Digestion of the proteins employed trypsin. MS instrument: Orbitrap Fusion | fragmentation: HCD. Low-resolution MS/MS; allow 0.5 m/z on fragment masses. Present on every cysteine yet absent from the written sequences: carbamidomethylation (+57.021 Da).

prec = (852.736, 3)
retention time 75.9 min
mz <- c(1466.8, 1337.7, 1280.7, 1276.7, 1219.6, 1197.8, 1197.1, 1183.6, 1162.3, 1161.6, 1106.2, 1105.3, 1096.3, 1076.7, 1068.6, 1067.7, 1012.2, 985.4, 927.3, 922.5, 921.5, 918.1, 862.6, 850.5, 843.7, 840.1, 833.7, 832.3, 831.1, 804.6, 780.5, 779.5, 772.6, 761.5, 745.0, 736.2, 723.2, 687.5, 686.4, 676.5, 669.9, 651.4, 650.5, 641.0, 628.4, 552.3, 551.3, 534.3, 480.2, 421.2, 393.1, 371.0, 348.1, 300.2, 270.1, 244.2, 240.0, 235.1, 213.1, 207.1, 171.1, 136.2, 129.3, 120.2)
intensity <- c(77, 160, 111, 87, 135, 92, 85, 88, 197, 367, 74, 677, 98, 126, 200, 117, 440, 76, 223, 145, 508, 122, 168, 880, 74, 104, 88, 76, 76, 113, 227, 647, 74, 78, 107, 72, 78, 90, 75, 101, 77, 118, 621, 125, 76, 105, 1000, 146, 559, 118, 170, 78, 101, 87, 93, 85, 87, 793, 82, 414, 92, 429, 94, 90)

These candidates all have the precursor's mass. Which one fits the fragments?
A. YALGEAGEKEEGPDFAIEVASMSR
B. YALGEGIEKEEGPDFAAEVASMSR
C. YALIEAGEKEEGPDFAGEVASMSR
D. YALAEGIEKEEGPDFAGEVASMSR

Option B.

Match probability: 99%
Fragment matches:
y3	393.1
y4	480.2
y5	551.3
y6	650.5
y7	779.5
y8	850.5
y9	921.5
y10	1068.6
y11	1183.6
y12	1280.7
y12^2+	641.0
y13	1337.7
y14	1466.8
y16^2+	862.6
y17^2+	927.3
y19^2+	1012.2
y20^2+	1076.7
y21^2+	1105.3
y22^2+	1161.6
y23^2+	1197.1
b2	235.1
b3	348.1
b5	534.3
b11	1219.6
b12	1276.7
b13^2+	687.5
b14^2+	745.0
y2-H2O	244.2
y7-H2O	761.5
y8-H2O	832.3
y17-H2O^2+	918.1
y20-H2O^2+	1067.7
b7-H2O	686.4
a2	207.1
a7	676.5
immonium F	120.2
immonium Y	136.2
y5 13C	552.3
y6 13C	651.4
y7 13C	780.5
y9 13C	922.5